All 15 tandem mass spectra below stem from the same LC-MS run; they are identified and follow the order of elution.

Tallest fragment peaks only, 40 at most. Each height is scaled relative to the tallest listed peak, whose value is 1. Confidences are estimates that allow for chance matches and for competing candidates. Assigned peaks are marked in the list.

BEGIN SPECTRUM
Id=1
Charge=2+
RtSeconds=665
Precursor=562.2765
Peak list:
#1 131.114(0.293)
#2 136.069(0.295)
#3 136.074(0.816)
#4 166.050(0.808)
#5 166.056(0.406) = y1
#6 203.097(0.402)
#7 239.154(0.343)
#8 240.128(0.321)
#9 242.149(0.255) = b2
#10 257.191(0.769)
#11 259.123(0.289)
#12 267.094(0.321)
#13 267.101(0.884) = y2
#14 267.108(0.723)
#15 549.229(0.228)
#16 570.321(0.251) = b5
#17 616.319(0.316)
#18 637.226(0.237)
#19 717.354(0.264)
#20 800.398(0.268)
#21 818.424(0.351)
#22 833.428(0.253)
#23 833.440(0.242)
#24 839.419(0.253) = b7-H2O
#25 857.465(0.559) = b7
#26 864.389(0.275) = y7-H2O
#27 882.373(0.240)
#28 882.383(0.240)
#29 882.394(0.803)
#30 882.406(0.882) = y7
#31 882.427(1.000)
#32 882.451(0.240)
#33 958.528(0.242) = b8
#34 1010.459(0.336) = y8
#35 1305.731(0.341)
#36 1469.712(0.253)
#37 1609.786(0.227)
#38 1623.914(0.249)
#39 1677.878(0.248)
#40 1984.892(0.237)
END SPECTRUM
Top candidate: IQKEATWTM[+15.9949] (0.99)
Chemical formula: C49H78N12O16S | Calculated monoisotopic mass: 1122.5379 Da | Explained intensity: 27% | Bonds covered: 5 of 8 | Organism: Homo sapiens | Measured neutral mass: 1122.538 Da | Order not shown by the fragments: K3-A5, T6-W7

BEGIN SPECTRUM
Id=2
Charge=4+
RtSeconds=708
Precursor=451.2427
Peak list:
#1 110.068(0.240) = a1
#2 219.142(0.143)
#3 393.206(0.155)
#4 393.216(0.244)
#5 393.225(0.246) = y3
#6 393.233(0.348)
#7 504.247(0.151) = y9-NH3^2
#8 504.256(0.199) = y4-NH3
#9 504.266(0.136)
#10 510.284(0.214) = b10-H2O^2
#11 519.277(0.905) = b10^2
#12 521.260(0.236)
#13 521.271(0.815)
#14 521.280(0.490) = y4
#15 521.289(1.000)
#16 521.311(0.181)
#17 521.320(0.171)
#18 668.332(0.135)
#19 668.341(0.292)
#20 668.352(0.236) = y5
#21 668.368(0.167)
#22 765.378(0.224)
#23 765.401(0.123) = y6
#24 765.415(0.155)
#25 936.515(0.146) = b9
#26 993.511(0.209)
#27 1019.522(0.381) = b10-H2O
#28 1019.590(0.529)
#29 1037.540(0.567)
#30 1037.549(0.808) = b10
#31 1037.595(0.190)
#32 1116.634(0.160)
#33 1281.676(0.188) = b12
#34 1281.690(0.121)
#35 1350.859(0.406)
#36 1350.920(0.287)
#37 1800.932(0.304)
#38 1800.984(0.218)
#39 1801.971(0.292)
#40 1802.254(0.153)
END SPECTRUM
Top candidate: HKGEIRGASTPFQFRA (0.90)
Chemical formula: C80H124N26O22 | Calculated monoisotopic mass: 1800.9383 Da | Explained intensity: 36% | Bonds covered: 5 of 15 | Organism: Homo sapiens | Measured neutral mass: 1800.942 Da | Order not shown by the fragments: H1-S9, F14-A16

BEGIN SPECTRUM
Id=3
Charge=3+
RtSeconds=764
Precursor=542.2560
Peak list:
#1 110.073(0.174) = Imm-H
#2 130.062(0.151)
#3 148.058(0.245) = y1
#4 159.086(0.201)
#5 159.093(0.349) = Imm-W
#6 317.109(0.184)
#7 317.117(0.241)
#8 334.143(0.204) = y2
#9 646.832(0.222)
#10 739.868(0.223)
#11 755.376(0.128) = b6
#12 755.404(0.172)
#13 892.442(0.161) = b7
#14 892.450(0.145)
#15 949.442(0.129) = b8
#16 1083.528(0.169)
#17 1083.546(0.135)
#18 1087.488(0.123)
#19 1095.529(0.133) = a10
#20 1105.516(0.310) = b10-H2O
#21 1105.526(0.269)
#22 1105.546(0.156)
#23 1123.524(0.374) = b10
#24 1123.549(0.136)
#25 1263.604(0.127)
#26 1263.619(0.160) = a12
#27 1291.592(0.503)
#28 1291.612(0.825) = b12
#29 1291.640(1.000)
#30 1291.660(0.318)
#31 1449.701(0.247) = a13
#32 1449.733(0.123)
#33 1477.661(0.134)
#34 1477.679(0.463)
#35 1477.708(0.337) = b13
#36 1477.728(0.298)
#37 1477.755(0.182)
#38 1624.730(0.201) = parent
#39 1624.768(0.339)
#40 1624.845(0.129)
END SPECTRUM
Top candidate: VPRSWEHGSSPAWE (0.90)
Chemical formula: C73H101N21O22 | Calculated monoisotopic mass: 1623.7430 Da | Explained intensity: 39% | Bonds covered: 6 of 13 | Organism: Homo sapiens | Measured neutral mass: 1623.746 Da | Order not shown by the fragments: V1-E6, P11-A12

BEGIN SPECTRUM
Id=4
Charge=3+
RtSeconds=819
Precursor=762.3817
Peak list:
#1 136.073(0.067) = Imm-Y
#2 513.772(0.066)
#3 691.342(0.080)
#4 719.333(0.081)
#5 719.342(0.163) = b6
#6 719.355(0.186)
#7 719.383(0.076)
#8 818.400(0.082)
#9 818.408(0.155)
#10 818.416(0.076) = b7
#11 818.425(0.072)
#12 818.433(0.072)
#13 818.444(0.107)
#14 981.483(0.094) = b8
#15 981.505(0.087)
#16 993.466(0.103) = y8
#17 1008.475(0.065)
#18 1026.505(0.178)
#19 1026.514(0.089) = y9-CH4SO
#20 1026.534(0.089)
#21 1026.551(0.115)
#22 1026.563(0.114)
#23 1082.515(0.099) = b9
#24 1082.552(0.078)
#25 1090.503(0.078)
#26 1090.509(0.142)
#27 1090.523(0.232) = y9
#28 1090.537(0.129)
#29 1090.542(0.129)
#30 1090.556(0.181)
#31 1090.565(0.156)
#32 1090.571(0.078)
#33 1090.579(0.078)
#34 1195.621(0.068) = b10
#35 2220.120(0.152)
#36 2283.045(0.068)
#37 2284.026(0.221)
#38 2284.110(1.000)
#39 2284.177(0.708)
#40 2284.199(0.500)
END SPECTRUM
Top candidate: [-17.0265]-QPREPQVYTLPPSREEM[+15.9949]TK (0.90)
Chemical formula: C99H157N27O33S | Calculated monoisotopic mass: 2284.1158 Da | Explained intensity: 16% | Bonds covered: 6 of 18 | Measured neutral mass: 2284.123 Da | Order not shown by the fragments: Q1-Q6, P12-K19

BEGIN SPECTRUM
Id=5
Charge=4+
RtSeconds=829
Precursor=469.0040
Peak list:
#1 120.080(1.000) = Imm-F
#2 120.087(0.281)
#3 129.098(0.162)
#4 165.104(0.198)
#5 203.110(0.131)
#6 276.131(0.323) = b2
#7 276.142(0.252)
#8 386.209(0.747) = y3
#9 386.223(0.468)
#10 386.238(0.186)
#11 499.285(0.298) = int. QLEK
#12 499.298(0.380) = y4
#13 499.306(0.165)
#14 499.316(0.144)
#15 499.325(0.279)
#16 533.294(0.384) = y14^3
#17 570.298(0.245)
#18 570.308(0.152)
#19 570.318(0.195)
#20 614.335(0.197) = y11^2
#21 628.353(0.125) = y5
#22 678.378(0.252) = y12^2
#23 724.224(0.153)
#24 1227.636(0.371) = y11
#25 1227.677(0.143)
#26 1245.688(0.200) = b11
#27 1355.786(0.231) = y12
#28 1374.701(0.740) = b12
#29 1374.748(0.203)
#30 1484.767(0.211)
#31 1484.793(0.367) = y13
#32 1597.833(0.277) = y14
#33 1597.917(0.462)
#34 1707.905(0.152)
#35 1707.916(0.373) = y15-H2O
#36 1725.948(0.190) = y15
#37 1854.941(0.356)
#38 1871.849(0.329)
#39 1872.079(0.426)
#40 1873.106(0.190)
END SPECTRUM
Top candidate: FQLEKGDRLSAEINRP (0.99)
Chemical formula: C81H133N25O26 | Calculated monoisotopic mass: 1871.9854 Da | Explained intensity: 54% | Bonds covered: 8 of 15 | Organism: Homo sapiens | Measured neutral mass: 1871.987 Da | Order not shown by the fragments: G6-A11, N14-P16

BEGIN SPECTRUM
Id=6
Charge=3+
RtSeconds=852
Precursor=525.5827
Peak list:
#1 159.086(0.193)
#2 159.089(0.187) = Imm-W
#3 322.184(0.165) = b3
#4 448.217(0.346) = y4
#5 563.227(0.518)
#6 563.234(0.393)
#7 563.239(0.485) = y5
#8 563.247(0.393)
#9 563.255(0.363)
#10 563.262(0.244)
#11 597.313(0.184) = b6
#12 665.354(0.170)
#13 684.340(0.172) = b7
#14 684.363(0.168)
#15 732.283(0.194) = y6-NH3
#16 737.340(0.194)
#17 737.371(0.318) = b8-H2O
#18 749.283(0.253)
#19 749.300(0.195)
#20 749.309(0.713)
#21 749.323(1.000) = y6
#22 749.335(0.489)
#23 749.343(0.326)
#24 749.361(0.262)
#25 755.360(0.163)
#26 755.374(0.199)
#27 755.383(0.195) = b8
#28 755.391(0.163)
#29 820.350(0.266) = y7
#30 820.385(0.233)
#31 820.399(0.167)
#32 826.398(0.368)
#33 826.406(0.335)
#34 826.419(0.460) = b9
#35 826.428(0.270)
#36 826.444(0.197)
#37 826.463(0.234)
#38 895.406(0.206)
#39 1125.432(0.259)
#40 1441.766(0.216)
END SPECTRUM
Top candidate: LHAFAGSAAWDDSAR (0.99)
Chemical formula: C69H99N21O22 | Calculated monoisotopic mass: 1573.7274 Da | Explained intensity: 34% | Bonds covered: 7 of 14 | Organism: Homo sapiens | Measured neutral mass: 1573.726 Da | Order not shown by the fragments: L1-A3, F4-G6, D12-R15

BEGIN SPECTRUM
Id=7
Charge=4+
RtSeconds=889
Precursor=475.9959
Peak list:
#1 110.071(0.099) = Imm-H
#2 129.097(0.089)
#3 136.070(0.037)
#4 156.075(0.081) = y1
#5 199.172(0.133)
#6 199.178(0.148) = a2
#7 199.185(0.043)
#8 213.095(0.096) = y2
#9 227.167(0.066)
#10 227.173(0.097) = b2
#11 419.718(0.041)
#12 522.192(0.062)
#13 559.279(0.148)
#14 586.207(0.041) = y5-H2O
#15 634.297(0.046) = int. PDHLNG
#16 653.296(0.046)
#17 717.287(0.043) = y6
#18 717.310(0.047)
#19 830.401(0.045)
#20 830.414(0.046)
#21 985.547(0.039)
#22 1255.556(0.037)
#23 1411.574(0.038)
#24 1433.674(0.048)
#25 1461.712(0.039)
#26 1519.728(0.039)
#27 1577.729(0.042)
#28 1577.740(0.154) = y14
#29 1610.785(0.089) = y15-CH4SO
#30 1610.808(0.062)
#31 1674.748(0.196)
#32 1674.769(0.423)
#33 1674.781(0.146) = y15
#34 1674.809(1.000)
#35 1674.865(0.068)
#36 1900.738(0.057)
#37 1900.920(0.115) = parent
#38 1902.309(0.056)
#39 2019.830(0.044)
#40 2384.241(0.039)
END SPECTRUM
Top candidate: ILPPDHLNGVKLEM[+15.9949]DGH (0.90)
Chemical formula: C83H133N23O26S | Calculated monoisotopic mass: 1899.9513 Da | Explained intensity: 28% | Bonds covered: 5 of 16 | Organism: Homo sapiens | Measured neutral mass: 1899.954 Da | Order not shown by the fragments: P4-K11, L12-D15

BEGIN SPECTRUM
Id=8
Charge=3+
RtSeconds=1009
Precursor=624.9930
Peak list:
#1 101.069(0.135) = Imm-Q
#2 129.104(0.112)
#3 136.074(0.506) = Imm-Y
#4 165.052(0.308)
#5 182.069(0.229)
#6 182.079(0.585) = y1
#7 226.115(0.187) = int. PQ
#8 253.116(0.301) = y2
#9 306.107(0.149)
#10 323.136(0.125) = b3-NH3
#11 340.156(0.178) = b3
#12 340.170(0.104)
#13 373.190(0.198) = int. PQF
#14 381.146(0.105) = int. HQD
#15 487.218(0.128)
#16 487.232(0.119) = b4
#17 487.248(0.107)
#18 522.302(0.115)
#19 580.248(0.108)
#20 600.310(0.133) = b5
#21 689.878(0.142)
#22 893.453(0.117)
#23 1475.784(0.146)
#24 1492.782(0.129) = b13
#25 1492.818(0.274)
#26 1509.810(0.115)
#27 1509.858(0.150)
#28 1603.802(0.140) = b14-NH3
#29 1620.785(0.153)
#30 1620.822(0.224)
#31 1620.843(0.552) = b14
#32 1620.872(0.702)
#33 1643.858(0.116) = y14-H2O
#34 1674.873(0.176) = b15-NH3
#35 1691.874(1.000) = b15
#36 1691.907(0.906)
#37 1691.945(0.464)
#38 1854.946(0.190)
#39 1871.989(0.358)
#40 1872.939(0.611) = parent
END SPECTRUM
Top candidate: NPQFIKATIVHQDQAY (0.90)
Chemical formula: C85H129N23O25 | Calculated monoisotopic mass: 1871.9530 Da | Explained intensity: 50% | Bonds covered: 6 of 15 | Organism: Homo sapiens | Measured neutral mass: 1871.957 Da | Order not shown by the fragments: N1-Q3, K6-D13

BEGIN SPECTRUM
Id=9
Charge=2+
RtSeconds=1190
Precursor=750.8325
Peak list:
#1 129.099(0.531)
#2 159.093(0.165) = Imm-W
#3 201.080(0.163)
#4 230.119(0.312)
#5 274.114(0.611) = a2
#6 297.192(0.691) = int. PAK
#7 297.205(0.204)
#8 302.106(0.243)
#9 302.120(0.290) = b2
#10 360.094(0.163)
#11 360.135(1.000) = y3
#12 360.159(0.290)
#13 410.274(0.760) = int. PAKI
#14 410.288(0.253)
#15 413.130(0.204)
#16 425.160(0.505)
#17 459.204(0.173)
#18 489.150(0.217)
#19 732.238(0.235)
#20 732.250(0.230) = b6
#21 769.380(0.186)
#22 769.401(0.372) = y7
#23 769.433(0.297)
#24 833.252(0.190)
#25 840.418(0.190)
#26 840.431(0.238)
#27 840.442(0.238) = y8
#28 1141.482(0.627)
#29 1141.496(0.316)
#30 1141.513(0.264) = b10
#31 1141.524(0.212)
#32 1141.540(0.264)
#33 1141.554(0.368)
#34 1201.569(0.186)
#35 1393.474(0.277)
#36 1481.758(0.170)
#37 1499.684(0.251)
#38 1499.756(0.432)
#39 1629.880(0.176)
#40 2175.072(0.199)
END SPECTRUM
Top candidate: DWDEDAPAKIPDE (0.90)
Chemical formula: C65H93N15O26 | Calculated monoisotopic mass: 1499.6416 Da | Explained intensity: 36% | Bonds covered: 4 of 12 | Organism: Homo sapiens | Measured neutral mass: 1499.650 Da | Order not shown by the fragments: D1-W2, D3-D5, P7-I10, P11-E13

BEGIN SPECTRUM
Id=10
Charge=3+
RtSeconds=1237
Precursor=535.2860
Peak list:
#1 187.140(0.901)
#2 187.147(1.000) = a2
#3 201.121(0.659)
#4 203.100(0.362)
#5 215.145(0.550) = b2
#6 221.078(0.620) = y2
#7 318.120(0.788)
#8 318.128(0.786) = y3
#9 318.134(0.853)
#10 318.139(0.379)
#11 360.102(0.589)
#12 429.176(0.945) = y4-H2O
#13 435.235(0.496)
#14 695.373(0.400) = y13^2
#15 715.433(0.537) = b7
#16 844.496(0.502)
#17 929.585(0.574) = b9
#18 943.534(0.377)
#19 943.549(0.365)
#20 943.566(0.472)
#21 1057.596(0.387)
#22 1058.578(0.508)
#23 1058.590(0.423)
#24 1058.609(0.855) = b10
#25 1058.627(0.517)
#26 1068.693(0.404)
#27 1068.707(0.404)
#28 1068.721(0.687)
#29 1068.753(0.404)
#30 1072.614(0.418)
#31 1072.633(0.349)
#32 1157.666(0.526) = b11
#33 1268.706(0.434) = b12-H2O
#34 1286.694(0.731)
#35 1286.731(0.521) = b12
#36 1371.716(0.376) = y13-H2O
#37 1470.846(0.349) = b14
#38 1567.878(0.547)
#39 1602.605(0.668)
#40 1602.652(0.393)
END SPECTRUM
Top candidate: TLTGKTITLEVEPSD (0.99)
Chemical formula: C69H118N16O27 | Calculated monoisotopic mass: 1602.8352 Da | Explained intensity: 38% | Bonds covered: 8 of 14 | Measured neutral mass: 1602.836 Da | Order not shown by the fragments: T1-L2, T3-I7, T8-L9

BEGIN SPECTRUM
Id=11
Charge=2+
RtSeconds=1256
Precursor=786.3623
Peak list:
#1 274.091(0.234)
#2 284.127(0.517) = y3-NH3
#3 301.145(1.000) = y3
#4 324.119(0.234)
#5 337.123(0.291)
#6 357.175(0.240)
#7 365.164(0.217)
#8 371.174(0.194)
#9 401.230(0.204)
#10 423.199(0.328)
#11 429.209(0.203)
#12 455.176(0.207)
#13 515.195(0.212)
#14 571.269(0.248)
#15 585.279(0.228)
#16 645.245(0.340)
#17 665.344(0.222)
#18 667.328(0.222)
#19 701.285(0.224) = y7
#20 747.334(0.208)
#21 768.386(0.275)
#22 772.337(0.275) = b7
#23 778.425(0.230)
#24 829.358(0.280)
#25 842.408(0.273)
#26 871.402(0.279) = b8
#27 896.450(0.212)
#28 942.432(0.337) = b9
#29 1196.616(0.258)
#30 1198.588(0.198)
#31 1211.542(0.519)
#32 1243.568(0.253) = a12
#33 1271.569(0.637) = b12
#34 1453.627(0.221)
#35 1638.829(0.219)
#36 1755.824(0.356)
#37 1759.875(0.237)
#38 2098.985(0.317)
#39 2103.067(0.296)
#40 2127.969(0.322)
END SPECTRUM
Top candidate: LGIDEDEVAAEEPNA (0.90)
Chemical formula: C65H102N16O29 | Calculated monoisotopic mass: 1570.6999 Da | Explained intensity: 30% | Bonds covered: 4 of 14 | Organism: Homo sapiens | Measured neutral mass: 1570.710 Da | Order not shown by the fragments: L1-E7, A10-E12, P13-A15

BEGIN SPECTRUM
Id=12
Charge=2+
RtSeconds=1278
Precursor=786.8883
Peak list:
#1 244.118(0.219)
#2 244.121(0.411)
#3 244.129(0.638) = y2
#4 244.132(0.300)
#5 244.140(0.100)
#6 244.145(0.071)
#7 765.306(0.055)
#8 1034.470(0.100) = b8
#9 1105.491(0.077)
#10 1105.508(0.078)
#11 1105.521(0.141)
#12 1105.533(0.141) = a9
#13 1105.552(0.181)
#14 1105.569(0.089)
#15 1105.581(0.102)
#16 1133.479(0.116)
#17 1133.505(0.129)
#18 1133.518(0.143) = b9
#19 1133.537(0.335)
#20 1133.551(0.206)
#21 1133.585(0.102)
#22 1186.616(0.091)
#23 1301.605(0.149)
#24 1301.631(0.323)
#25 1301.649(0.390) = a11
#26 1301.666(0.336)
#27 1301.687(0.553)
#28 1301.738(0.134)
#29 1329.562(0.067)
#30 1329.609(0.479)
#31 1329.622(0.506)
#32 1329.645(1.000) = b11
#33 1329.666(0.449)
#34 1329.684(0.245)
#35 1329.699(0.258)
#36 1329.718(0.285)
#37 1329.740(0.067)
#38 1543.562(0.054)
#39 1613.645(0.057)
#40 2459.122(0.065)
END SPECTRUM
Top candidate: DENYERINVPVPQ (0.90)
Chemical formula: C68H105N19O24 | Calculated monoisotopic mass: 1571.7580 Da | Explained intensity: 26% | Bonds covered: 3 of 12 | Organism: Homo sapiens | Measured neutral mass: 1571.762 Da | Order not shown by the fragments: D1-N8, P10-V11, P12-Q13

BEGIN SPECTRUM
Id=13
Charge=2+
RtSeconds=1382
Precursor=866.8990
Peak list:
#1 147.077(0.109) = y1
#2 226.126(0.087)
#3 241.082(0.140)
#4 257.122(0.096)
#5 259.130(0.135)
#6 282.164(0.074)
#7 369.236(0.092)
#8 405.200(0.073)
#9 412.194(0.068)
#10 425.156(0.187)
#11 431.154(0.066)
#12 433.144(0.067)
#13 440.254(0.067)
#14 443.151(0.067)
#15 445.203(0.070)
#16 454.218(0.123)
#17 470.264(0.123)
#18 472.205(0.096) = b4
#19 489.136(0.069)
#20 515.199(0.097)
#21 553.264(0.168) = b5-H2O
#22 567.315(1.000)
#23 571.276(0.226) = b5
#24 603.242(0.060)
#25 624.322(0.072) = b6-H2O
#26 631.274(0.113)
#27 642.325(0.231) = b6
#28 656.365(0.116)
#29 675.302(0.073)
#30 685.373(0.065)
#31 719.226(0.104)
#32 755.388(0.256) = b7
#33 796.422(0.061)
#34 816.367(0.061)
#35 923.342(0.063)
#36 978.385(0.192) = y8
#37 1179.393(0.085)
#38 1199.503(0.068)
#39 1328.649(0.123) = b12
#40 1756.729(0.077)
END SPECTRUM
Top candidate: [+42.0106]-ADDKVAILTDDEEEQ (0.90)
Chemical formula: C71H113N17O33 | Calculated monoisotopic mass: 1731.7687 Da | Explained intensity: 29% | Bonds covered: 6 of 14 | Organism: Homo sapiens | Measured neutral mass: 1731.783 Da | Order not shown by the fragments: A1-K4, L8-E12

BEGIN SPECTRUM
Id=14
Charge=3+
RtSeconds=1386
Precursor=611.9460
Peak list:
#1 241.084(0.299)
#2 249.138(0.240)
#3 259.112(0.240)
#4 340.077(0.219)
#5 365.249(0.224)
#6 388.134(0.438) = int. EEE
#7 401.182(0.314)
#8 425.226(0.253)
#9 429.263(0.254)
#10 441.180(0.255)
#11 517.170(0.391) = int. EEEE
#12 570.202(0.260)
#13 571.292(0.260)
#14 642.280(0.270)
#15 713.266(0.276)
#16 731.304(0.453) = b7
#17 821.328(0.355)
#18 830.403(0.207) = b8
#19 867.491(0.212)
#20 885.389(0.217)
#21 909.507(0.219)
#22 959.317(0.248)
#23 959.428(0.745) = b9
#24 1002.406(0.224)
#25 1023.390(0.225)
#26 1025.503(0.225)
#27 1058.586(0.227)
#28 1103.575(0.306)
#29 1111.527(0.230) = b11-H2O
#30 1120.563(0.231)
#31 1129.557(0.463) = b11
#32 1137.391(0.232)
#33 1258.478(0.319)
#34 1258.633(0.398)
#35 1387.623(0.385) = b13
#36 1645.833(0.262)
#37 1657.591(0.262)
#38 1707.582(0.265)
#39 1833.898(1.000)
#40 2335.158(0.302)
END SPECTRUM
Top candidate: DGSEDKVVEVAEEEEVA (0.90)
Chemical formula: C75H120N18O35 | Calculated monoisotopic mass: 1832.8163 Da | Explained intensity: 27% | Bonds covered: 5 of 16 | Organism: Homo sapiens | Measured neutral mass: 1832.816 Da | Order not shown by the fragments: D1-V7, V10-A11, E14-A17

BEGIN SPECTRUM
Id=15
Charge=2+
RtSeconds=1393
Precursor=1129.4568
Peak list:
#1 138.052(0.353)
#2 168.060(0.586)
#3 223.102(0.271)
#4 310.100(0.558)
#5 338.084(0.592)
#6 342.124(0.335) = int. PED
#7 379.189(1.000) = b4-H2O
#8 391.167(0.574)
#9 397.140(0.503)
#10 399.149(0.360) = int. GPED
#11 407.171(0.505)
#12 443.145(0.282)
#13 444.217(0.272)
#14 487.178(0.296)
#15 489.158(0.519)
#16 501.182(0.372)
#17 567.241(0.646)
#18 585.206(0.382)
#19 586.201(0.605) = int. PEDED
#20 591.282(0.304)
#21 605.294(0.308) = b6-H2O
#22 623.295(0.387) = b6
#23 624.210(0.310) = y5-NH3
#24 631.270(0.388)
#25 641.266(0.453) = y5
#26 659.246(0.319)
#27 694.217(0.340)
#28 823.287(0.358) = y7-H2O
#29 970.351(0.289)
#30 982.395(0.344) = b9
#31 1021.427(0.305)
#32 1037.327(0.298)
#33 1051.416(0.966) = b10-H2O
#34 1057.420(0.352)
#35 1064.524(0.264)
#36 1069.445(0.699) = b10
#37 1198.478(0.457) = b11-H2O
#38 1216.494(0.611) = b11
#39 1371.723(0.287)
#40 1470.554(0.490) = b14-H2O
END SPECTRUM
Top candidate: EPLGPEDEDSFSNAESYENE (0.90)
Chemical formula: C94H132N22O43 | Calculated monoisotopic mass: 2256.8819 Da | Explained intensity: 44% | Bonds covered: 5 of 19 | Organism: Homo sapiens | Measured neutral mass: 2256.899 Da | Order not shown by the fragments: E1-E6, D7-D9, S12-E15, S16-E20

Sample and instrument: Sample from Homo sapiens. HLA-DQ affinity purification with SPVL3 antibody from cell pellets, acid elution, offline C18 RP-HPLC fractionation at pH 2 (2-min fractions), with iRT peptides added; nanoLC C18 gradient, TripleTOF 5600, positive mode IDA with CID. There was no protease digestion in this experiment. Note that the instrument was TripleTOF 5600.